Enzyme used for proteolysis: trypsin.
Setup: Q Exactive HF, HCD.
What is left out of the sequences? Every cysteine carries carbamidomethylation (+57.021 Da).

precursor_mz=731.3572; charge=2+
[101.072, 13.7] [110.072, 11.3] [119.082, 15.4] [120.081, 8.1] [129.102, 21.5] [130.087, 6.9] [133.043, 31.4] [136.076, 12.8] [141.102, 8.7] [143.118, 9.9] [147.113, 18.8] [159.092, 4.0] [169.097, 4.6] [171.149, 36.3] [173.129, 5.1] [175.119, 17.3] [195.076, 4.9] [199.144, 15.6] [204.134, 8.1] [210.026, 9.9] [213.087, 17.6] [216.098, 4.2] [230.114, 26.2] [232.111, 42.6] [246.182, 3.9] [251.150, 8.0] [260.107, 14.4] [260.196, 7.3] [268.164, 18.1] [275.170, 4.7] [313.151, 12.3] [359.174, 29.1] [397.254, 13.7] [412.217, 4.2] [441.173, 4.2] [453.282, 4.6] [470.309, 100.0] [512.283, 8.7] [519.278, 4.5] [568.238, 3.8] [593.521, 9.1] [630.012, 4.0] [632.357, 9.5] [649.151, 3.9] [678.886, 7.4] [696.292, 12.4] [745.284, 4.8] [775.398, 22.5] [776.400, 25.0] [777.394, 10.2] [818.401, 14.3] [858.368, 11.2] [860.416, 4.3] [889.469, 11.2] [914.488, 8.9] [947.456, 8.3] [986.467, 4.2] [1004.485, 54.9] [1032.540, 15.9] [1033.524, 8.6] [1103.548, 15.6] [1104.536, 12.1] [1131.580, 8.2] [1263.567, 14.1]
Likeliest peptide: VVCVGSNYADHIK
Estimated confidence: very likely, 90%
Formula: C63H100N18O20S; Backbone bonds with an ion: 9 of 12; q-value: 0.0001
Annotation:
147.113	y(1)
260.196	y(2)
397.254	y(3)
512.283	y(4)
860.416	y(7)
947.456	y(8)
1004.485	y(9)
1103.548	y(10)
1263.567	y(11)
199.144	b(2)
359.174	b(3)
129.102	y(1)-H2O
130.087	y(1)-NH3
986.467	y(9)-H2O
171.149	a(2)
110.072	immonium H
133.043	immonium C(cam)
136.076	immonium Y